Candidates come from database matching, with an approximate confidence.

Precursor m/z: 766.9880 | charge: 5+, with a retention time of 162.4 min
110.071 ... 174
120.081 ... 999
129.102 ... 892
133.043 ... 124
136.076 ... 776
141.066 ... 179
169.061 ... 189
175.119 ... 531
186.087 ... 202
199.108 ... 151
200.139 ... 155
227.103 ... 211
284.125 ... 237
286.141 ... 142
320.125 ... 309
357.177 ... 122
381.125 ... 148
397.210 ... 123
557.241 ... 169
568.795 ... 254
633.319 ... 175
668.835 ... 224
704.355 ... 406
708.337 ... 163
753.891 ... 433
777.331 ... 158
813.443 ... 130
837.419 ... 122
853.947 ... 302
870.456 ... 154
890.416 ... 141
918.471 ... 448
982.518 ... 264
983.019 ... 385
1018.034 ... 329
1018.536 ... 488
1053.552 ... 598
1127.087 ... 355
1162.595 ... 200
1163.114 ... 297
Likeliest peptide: ANPEGLC(+57.02)YGLFGDLAFAAKESLVAAESGRKPYTGDR, 0.90
Modified residues: carbamidomethylation on C7
Chemical formula: C169H260N46O54S
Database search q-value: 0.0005
Source protein: GATOR2 complex protein WDR24 (WDR24, Q96S15)
Residues: 338-373
Protein's organism: Homo sapiens
Annotated peaks:
120.081: imm(F)
136.076: imm(Y)
1053.552: y20++
175.119: y1
1018.536: y19++ isotope
918.471: y17++
753.891: y14++
704.355: y13++
983.019: y18++ isotope
1127.087: y21++
1018.034: y19++
320.125: int. FGD
853.947: y16++
982.518: y18++
568.795: y10++
284.125: int. PEG
668.835: y12++
227.103: int. PE
186.087: b2
1162.595: y22++
169.061: b2-NH3
633.319: y11++
557.241: int. PEGLC(+57.02)
708.337: y6
200.139: int. AK
870.456: y25+++
199.108: int. PE-CO
381.125: int. C(+57.02)YG
286.141: int. GDL
133.043: imm(C(cam))
397.210: int. PEGL
357.177: int. GDLA

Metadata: Sample organism: Homo sapiens. The study asks whether arginine methylation directly regulates AKT kinase activity and identifies PRMT5-mediated symmetric dimethylation of AKT1 at R391. For mass spectrometry, HA-AKT1 was expressed in HEK293T cells, immunoprecipitated, gel-purified and digested to map the methylation site. Recorded for this sample: strain: HEK293T; material: cells; genotype: HA-AKT1 overexpression; time: 48 h post transfection; extract: HA immunoprecipitation, AKT1 gel band. Peptides were produced with trypsin as the protease. How were the spectra acquired? On Orbitrap Fusion Lumos, using HCD.